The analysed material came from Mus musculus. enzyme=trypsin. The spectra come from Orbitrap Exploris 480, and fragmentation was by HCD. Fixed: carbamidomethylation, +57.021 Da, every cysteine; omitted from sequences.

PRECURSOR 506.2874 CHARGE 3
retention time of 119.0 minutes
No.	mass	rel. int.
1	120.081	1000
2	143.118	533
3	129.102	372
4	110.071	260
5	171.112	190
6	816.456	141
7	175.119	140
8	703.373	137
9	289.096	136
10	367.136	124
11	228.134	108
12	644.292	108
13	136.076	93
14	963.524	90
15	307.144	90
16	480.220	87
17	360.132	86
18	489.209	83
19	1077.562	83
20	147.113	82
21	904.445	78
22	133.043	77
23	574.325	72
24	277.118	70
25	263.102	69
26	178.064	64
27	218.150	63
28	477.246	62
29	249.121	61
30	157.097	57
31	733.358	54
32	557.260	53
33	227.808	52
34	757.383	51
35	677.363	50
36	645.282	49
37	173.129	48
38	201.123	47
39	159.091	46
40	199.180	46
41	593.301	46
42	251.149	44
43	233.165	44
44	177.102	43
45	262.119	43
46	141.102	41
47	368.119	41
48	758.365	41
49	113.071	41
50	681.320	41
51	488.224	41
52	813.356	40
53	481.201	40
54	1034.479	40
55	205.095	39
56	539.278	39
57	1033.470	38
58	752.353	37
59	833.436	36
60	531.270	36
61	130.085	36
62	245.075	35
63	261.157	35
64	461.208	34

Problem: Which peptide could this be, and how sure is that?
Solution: AVGVLNFLEEAAKR (99%)

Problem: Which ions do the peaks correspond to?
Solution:
immonium F	120.081
a2	143.118
internal-VG-28	129.102
b2	171.112
y7	816.456
y1	175.119
y6	703.373
b3	228.134
y8	963.524
y9	1077.562
y5	574.325
internal-VG	157.097
internal-NF	262.119